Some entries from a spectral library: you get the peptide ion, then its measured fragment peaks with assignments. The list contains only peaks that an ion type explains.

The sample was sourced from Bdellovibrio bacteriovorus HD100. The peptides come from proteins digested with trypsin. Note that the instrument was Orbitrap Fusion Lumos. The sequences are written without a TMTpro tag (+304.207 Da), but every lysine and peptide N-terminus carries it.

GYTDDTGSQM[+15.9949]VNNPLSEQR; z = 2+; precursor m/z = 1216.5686
303.178 | 29 (y2)
305.214 | 14 (tag ion)
362.234 | 21 (b1)
432.220 | 13 (y3)
497.305 | 13 (a2)
519.252 | 20 (y4)
525.298 | 24 (b2)
626.350 | 15 (b3)
729.389 | 32 (y6)
741.372 | 33 (b4)
843.434 | 19 (y7)
856.395 | 55 (b5)
1184.570 | 100 (precursor-CH4SO(2+))
1208.069 | 14 (precursor-NH3(2+))
1411.693 | 15 (y13-CH4SO)
1412.685 | 24 (y13-CH4SO+i)
1512.730 | 31 (y14-CH4SO)
1513.735 | 48 (y14-CH4SO+i)
1639.762 | 16 (b13-CH4SO)
Chance of being right: 99%

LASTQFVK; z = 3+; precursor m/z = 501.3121
120.081 | 33 (immonium F)
212.103 | 3 (internal-TQ-H2O)
230.113 | 4 (internal-TQ)
305.214 | 10 (tag ion)
390.303 | 6 (a1)
418.298 | 44 (b1)
451.319 | 100 (y1)
489.335 | 58 (b2)
550.388 | 49 (y2)
558.357 | 21 (b3-H2O)
576.367 | 31 (b3)
649.416 | 4 (a4)
659.404 | 17 (b4-H2O)
677.415 | 15 (b4)
697.456 | 22 (y3)
777.478 | 6 (a5)
787.463 | 9 (b5-H2O)
805.473 | 28 (b5)
808.492 | 3 (y4-NH3)
924.547 | 3 (a6)
952.536 | 4 (b6)
Chance of being right: 99%

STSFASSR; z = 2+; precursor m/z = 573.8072
175.119 | 96 (y1)
245.124 | 30 (y2-NH3)
305.213 | 35 (tag ion)
332.156 | 43 (y3-NH3)
349.183 | 26 (y3)
392.245 | 44 (b1)
420.220 | 33 (y4)
562.319 | 24 (b3-H2O)
564.802 | 48 (precursor-H2O(2+))
580.326 | 94 (b3)
699.395 | 26 (a4)
727.392 | 77 (b4)
755.368 | 34 (y7)
798.430 | 100 (b5)
885.470 | 43 (b6)
Chance of being right: 99%

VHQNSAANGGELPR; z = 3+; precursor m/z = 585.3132
110.071 | 28 (immonium H)
175.119 | 8 (y1)
243.109 | 6 (internal-QN)
255.145 | 25 (y2-NH3)
266.125 | 5 (internal-HQ)
271.174 | 31 (b2(2+))
272.171 | 24 (y2)
305.215 | 7 (tag ion)
335.203 | 73 (b3(2+))
376.287 | 21 (a1)
383.713 | 13 (b4-NH3(2+))
385.255 | 23 (y3)
392.225 | 54 (b4(2+))
404.282 | 89 (b1)
426.735 | 52 (b5-H2O(2+))
427.230 | 27 (b5-NH3(2+))
435.740 | 45 (b5(2+))
462.254 | 32 (b6-H2O(2+))
462.748 | 15 (b6-NH3(2+))
471.258 | 16 (b6(2+))
506.779 | 11 (b7(2+))
513.346 | 27 (a2)
541.341 | 100 (b2)
571.318 | 12 (y5)
579.638 | 12 (precursor-NH3(3+))
612.308 | 4 (b10-NH3(2+))
620.822 | 6 (b10(2+))
628.340 | 53 (y6)
667.319 | 5 (y13-NH3(2+))
669.399 | 11 (b3)
675.828 | 7 (y13(2+))
725.359 | 17 (y7-NH3)
742.383 | 73 (y7)
796.396 | 10 (y8-NH3)
813.420 | 85 (y8)
867.436 | 4 (y9-NH3)
884.457 | 49 (y9)
941.504 | 3 (b6)
953.481 | 3 (y10-H2O)
971.490 | 45 (y10)
1068.510 | 9 (y11-NH3)
1085.533 | 50 (y11)
1196.566 | 7 (y12-NH3)
1213.595 | 9 (y12)
1333.615 | 3 (y13-NH3)
Chance of being right: 99%

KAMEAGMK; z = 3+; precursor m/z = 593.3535
305.213 | 43 (tag ion)
369.261 | 58 (b1(2+))
404.779 | 40 (b2(2+))
451.319 | 80 (y1)
470.299 | 57 (b3(2+))
534.821 | 87 (b4(2+))
570.339 | 45 (b5(2+))
582.359 | 27 (y2)
598.848 | 70 (b6(2+))
639.380 | 100 (y3)
664.371 | 20 (b7(2+))
710.419 | 80 (y4)
737.509 | 15 (b1)
839.462 | 41 (y5)
970.501 | 37 (y6)
1041.539 | 86 (y7)
1068.632 | 15 (b4)
1139.669 | 18 (b5)
1196.700 | 14 (b6)
1327.734 | 13 (b7)
Chance of being right: 99%

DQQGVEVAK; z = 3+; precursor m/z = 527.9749
201.123 | 7 (internal-VE-CO)
229.118 | 7 (internal-VE)
261.681 | 3 (y2(2+))
305.214 | 9 (tag ion)
420.241 | 27 (b1)
451.319 | 62 (y1)
504.347 | 1 (y2-H2O)
520.304 | 4 (a2)
522.356 | 94 (y2)
531.269 | 1 (b2-NH3)
548.299 | 30 (b2)
621.425 | 31 (y3)
648.360 | 3 (a3)
676.357 | 26 (b3)
705.383 | 3 (a4)
716.352 | 10 (b4-NH3)
732.458 | 9 (y4-H2O)
733.379 | 100 (b4)
750.467 | 28 (y4)
804.452 | 8 (a5)
815.416 | 2 (b5-NH3)
832.447 | 19 (b5)
849.536 | 1 (y5)
906.557 | 2 (y6)
933.495 | 2 (a6)
944.465 | 2 (b6-NH3)
961.489 | 28 (b6)
Chance of being right: 99%